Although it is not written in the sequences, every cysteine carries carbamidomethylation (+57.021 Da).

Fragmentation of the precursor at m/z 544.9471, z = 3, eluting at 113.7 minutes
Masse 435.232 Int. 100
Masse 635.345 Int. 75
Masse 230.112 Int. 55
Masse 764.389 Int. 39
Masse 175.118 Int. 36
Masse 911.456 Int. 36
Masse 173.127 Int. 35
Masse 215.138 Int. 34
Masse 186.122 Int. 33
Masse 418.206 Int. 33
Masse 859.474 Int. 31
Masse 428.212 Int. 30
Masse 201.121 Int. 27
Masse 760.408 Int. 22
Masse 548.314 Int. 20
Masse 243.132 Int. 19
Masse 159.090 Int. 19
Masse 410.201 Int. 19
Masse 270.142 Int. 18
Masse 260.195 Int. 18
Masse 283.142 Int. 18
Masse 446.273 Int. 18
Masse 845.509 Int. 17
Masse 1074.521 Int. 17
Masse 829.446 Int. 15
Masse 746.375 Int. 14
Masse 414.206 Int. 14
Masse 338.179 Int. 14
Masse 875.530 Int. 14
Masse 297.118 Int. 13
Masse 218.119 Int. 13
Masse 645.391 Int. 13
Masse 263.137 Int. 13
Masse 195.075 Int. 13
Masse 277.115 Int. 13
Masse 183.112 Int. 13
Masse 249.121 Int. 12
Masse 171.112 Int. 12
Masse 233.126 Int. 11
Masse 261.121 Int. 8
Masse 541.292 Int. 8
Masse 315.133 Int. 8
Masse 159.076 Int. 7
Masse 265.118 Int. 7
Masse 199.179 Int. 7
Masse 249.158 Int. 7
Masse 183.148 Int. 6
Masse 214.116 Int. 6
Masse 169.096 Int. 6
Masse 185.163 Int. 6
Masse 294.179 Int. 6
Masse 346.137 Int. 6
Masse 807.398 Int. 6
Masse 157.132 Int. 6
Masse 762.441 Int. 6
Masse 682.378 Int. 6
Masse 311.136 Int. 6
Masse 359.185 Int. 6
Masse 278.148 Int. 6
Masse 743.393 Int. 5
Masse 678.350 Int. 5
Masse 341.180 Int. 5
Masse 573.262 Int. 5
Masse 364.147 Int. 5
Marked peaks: 159.08: SA internal, 173.13: a2, 175.12: y1, 183.11: b2-H2O, 201.12: b2, 218.12: y3(2+), 233.13: PY-CO internal, 249.12: FE-CO internal, 261.12: PY internal, 277.12: FE internal, 283.14: YF-CO internal, 311.14: YF internal, 338.18: y2, 341.18: b4-H2O, 346.14: FES-H2O internal, 364.15: FES internal, 418.21: y3-NH3, 428.21: b5-H2O, 435.23: y3, 541.29: b6-H2O, 548.31: y4, 635.35: y5, 746.38: y6-H2O, 764.39: y6, 911.46: y7, 1074.52: y8
Putative peptide: ISASSIYFESLPYR, 99%
Elemental formula: C76H113N17O23
Backbone bonds with an ion: 9 of 13
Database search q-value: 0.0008
Stretches of unproven order: I1-S2, A3-I6

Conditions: Digestion protease: trypsin. Data acquired on Q Exactive.